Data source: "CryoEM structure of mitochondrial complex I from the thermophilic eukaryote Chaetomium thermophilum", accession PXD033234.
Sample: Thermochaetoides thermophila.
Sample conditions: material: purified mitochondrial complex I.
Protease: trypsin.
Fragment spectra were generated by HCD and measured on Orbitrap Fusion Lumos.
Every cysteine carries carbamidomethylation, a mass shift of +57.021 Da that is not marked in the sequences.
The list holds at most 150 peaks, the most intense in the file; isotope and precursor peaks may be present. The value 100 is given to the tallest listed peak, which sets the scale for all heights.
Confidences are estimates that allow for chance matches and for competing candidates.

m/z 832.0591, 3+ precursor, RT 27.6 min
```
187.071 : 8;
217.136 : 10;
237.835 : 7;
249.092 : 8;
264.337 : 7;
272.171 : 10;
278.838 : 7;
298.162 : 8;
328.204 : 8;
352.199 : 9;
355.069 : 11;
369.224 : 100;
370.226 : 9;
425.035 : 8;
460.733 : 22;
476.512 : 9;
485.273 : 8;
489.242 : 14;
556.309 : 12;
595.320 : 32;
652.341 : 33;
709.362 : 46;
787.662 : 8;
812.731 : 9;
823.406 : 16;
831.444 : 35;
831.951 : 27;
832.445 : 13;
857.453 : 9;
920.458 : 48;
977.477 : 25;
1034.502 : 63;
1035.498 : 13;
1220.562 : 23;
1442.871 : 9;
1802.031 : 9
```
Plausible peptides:
1. IMKGEGLAGEGSGSGEGGPNGGPEPPR (confidence 0.90)
Modified residues: none
Formula: C102H164N32O39S
Precursor error: +0.0 ppm
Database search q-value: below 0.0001
Source protein: Dynamin-like GTPase MGM1, mitochondrial (MGM1, G0SGC7)
Organism: Chaetomium thermophilum
Peak annotations:
* 369.224 = y3
* 1034.502 = y11
* 920.458 = y9
* 709.362 = y7
* 652.341 = y6
* 595.320 = y5
* 977.477 = y10
* 1220.562 = y13
* 460.733 = y9^2
* 823.406 = y8
* 489.242 = y10^2
* 1035.498 = y11+i
* 272.171 = y2
* 217.136 = a2
* 857.453 = b9
* 370.226 = y3+i
* 352.199 = y3-17
* 187.071 = int. GE
* 298.162 = y5^2